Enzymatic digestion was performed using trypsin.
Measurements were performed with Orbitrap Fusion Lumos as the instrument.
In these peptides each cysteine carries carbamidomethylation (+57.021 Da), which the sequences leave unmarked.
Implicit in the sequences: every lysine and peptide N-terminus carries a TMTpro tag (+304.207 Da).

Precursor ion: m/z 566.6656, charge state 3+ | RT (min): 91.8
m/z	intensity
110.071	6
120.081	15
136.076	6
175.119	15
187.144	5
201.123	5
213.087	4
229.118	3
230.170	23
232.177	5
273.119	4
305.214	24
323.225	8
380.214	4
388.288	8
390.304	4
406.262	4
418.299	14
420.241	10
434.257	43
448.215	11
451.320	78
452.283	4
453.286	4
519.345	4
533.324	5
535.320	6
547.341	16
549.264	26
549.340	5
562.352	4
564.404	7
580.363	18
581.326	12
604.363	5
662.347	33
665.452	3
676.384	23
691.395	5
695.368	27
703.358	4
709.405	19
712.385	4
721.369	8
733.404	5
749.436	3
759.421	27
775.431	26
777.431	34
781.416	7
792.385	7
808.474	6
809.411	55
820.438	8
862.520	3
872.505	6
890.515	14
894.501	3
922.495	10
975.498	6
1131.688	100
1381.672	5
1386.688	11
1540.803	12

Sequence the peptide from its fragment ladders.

For precursor m/z 566.6656 and charge 3+: neutral mass 1696.975 Da.

y series read C-terminus first; origin at water plus a proton (19.018):
y1 451.320: +432.302 = K(+304.21)
y2 580.363: +129.043 = E
y3 709.405: +129.042 = E
y4 808.474: +99.069 = V
The gap from the last y ion to the whole peptide (MH+) is 889.51, which corresponds to unidentified residues

We read the b series from the N-terminus, starting from a proton (1.007):
b1 434.257: +433.250 = E with the terminal +304.21
b2 547.341: +113.084 = L/I
b3 676.384: +129.043 = E
b4 777.431: +101.047 = T
b5 890.515: +113.084 = L/I

So the match is EIETLVEEK, and its mass works out to 1696.974 Da. Telling L from I takes more than these masses.

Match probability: 0.99
Fragment annotation: 451.320 -> y1, 580.363 -> y2, 709.405 -> y3, 808.474 -> y4, 434.257 -> b1, 547.341 -> b2, 676.384 -> b3, 777.431 -> b4, 890.515 -> b5, 562.352 -> y2-H2O, 691.395 -> y3-H2O, 759.421 -> b4-H2O, 872.505 -> b5-H2O, 406.262 -> a1, 519.345 -> a2, 749.436 -> a4, 862.520 -> a5, 305.214 -> cleaved tag
Probably mixed in: EFNNLLITGTDR, 3+, precursor 566.31. Ions: 175.119 -> y1, 448.215 -> y4, 549.264 -> y5, 581.326 -> b2, 662.347 -> y6, 695.368 -> b3, 775.431 -> y7, 809.411 -> b4, 922.495 -> b5